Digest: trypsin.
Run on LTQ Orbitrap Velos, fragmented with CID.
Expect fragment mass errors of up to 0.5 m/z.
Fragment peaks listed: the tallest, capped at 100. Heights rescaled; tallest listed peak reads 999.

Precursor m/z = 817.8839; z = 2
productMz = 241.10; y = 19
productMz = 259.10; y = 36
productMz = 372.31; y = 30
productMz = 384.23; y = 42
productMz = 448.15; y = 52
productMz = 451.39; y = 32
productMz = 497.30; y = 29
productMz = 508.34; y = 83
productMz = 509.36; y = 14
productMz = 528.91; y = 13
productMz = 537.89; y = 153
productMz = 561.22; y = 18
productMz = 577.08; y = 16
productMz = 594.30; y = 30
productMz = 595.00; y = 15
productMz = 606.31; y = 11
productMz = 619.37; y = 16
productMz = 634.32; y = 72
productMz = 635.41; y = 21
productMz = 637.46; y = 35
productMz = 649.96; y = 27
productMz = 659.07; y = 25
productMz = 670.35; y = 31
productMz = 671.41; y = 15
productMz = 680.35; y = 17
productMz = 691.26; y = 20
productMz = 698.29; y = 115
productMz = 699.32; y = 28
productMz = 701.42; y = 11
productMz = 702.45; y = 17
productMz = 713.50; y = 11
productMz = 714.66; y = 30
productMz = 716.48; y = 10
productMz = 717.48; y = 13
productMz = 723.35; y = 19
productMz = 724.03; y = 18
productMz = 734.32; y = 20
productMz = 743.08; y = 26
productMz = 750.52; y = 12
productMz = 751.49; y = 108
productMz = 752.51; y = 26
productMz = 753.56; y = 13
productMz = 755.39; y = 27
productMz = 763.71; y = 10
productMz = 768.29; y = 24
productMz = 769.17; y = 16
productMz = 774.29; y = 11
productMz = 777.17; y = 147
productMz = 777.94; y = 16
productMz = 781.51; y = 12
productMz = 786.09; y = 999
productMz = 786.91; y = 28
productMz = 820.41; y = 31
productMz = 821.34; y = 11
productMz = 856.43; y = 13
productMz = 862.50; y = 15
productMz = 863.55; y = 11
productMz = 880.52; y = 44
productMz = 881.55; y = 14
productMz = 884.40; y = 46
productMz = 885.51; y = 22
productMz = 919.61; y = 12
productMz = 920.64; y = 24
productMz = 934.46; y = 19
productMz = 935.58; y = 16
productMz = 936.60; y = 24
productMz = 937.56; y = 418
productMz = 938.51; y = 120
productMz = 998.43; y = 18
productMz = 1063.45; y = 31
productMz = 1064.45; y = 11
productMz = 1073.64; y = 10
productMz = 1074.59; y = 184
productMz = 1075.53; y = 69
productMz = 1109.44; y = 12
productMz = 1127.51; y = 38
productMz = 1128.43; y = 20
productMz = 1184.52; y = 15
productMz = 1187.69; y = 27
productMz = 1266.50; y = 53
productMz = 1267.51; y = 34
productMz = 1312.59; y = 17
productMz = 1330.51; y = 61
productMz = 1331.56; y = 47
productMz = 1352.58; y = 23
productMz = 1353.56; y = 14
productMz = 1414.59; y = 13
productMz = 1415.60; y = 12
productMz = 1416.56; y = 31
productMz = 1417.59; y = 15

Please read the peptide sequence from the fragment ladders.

The precursor at m/z 817.8839 with charge 2+ has a neutral mass of 1633.753 Da.

Series: y; read from: C-terminus; start: water plus a proton (19.018):
y1 451.39: +432.37 = K(+304.21)
y2 508.34: +56.95 = G
y3 637.46: +129.12 = E
y4 751.49: +114.03 = N
y5 880.52: +129.03 = E
y6 937.56: +57.04 = G
y7 1074.59: +137.03 = H
y8 1187.69: +113.10 = L/I
Whole peptide (MH+) minus the last y ion: 447.07 = residues not identified by this step

b series, read from the N-terminus, starting from a proton (1.007):
b(n) 448.15: +447.14 = residues not identified by this step
b(n) 698.29: +250.14 = a mass that would fit H + L/I, or S + Y
b(n) 755.39: +57.10 = G
b(n) 884.40: +129.01 = E
b(n) 1127.51: +243.11 = a mass that would fit D + Q, or E + N, or G + W, or R + S
What remains between the final b ion and the whole peptide (MH+, less water)? 489.24 = a mass that would fit G + K(+304.21)

These singly charged ions give only part of the sequence: [447.14 Da]LHGENEGK[iTRAQ8plex]. Mass does not tell L from I, so L stands for either.

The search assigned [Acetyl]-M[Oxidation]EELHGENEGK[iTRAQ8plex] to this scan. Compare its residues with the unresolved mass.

- [Acetyl]-M[Oxidation]EE: calculated 447.131, observed 447.14
The peptide's calculated mass is 1633.756 Da.

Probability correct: 0.99
Peak labels: 448.15 -> b3+; 451.39 -> y1+; 508.34 -> y2+; 509.36 -> y2+ 13C; 537.89 -> y7++; 594.30 -> y8++; 637.46 -> y3+; 659.07 -> y9++; 670.35 -> a5+; 698.29 -> b5+; 699.32 -> b5+ 13C; 751.49 -> y4+; 752.51 -> y4+ 13C; 755.39 -> b6+; 880.52 -> y5+; 881.55 -> y5+ 13C; 884.40 -> b7+; 885.51 -> b7+ 13C; 937.56 -> y6+; 938.51 -> y6+ 13C; 1074.59 -> y7+; 1075.53 -> y7+ 13C; 1127.51 -> b9+; 1128.43 -> b9+ 13C; 1187.69 -> y8+